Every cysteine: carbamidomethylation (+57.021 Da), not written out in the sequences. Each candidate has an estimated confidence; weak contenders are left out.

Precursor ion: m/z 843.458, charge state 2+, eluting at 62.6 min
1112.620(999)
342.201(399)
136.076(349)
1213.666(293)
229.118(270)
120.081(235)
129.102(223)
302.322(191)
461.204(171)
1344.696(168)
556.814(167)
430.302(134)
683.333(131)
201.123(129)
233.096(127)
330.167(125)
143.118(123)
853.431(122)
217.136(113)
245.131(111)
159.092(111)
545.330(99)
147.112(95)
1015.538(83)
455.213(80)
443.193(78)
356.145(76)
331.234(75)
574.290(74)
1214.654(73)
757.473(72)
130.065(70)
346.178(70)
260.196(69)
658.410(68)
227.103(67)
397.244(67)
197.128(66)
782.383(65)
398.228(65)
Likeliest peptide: LDIMTPEEVLDVALK - 0.99
Molecular formula: C75H128N16O25S
Theoretical neutral mass: 1684.8957 Da
Bonds covered: 11 of 14
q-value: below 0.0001
Measured neutral mass: 1684.901 Da
Order not shown by the fragments: L1-D2, P6-E8
Annotation: 147.112 = y1, 260.196 = y2, 331.234 = y3, 430.302 = y4, 545.330 = y5, 658.410 = y6, 757.473 = y7, 1112.620 = y10, 556.814 = y10(2+), 1213.666 = y11, 1344.696 = y12, 229.118 = b2, 342.201 = b3, 574.290 = b5, 129.102 = y1-H2O, 782.383 = b7-H2O, 201.123 = a2, 217.136 = internal IM-CO, 227.103 = internal PE, 233.096 = internal MT, 245.131 = internal IM, 346.178 = internal IMT, 356.145 = internal PEE, 455.213 = internal PEEV, 461.204 = internal DIMT

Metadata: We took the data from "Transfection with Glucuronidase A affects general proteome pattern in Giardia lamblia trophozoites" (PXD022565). The sample derives from Giardia duodenalis assemblage B. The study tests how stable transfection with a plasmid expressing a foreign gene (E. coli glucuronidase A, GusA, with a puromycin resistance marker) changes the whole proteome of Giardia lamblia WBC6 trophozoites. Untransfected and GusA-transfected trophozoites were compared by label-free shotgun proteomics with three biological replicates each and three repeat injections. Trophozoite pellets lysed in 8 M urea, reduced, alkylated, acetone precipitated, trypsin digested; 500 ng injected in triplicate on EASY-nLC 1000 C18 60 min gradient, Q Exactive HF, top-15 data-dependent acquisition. Sample conditions: strain: WBC6; material: trophozoites; genotype: wild type (untransfected); medium: modified TYI-S-33. Enzyme: trypsin. MS/MS on Q Exactive HF, fragmentation by HCD.